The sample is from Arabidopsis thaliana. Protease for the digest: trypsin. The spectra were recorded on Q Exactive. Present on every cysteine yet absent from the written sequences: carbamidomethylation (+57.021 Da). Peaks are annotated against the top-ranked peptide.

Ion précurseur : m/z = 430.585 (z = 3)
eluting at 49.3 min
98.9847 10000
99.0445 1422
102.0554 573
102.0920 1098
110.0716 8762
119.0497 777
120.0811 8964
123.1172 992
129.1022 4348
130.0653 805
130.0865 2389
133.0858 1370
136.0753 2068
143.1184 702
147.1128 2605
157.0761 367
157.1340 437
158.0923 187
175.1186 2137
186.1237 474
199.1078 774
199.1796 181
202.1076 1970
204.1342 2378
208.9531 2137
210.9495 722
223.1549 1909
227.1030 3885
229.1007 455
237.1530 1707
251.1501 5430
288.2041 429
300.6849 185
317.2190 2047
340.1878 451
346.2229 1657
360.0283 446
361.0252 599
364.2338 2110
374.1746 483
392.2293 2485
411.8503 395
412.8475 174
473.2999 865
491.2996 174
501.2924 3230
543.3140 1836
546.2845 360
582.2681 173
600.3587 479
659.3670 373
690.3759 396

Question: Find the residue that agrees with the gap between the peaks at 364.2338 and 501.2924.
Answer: Delta = 137.0586; match: histidine (H) (residue mass 137.0589).

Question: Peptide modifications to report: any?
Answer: Modifications to report: none.

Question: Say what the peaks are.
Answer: y1 +K (147.1128); y2 +G (204.1342); y3 +I (317.2190); y5 +PE (543.3140); y6 +F (690.3759); b2 +HI (251.1501); b3 +I (364.2338); b4 +H (501.2924); b5 +V (600.3587); b5++ (300.6849); y1-H2O (129.1022); y1-NH3 (130.0865); y2-H2O (186.1237); b3-H2O (346.2229); a2 (223.1549); a4 (473.2999); internal PE-CO (199.1078); internal PE (227.1030); internal PEI (340.1878); immonium E (102.0554); immonium H (110.0716); immonium F (120.0811)

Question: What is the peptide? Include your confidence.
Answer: HIIHVFPEIGK
Confidence: secure, 99%

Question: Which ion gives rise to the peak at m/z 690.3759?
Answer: The peak at m/z 690.3759 comes from y6, that is, the last 6 residues (FPEIGK), charge 1+.

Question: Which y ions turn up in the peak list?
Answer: y1, y2, y3, y5 and y6.

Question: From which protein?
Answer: Probable aquaporin SIP2-1 (SIP2-1, Q9M1K3), residues 106 to 116; number of other genes with the same peptide: 1.